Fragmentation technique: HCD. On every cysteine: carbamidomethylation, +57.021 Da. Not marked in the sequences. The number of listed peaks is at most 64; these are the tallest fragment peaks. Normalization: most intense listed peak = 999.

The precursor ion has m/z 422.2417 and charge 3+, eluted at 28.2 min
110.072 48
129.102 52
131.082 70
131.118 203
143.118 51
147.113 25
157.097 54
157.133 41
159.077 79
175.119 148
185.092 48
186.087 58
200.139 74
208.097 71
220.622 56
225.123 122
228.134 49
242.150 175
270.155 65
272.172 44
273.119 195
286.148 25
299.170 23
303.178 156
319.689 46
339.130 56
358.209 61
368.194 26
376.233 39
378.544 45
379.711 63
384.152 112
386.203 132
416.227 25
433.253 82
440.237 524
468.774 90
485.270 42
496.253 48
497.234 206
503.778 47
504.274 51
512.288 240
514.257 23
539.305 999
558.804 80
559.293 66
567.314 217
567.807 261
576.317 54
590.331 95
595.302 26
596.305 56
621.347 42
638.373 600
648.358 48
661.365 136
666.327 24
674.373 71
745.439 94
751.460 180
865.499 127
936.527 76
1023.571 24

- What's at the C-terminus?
  R, that is, arginine.

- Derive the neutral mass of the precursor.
  Evaluating 3 × (m/z − 1.00728) gives 1263.703 Da.

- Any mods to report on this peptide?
  No, none to report.

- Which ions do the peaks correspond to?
  175.119 y1 +R | 303.178 y2 +Q | 440.237 y3 +H | 220.622 y3++ | 539.305 y4 +V | 270.155 y4++ | 638.373 y5 +V | 319.689 y5++ | 751.460 y6 +L | 376.233 y6++ | 865.499 y7 +N | 433.253 y7++ | 936.527 y8 +A | 468.774 y8++ | 1023.571 y9 +S | 512.288 y9++ | 576.317 y10++ +Q | 242.150 b2 +IQ | 514.257 b5 +SAN | 286.148 y2-NH3 | 621.347 y5-NH3 | 503.778 y9-NH3++ | 567.314 y10-H2O++ | 567.807 y10-NH3++ | 225.123 b2-NH3 | 496.253 b5-H2O | 497.234 b5-NH3 | 131.082 internal-SA-CO | 159.077 internal-SA | 186.087 internal-AN | 200.139 internal-NL-CO | 228.134 internal-NL | 273.119 internal-SAN | 299.170 internal-ANL | 386.203 internal-SANL | 110.072 Imm-H

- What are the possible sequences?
  IQSANLVVHQR (99%)

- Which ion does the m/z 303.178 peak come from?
  That's y2 at m/z 303.178, in other words the last 2 residues (QR), charge 1+.

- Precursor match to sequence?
  Theory gives m/z 422.2422; the error is then -1.2 ppm.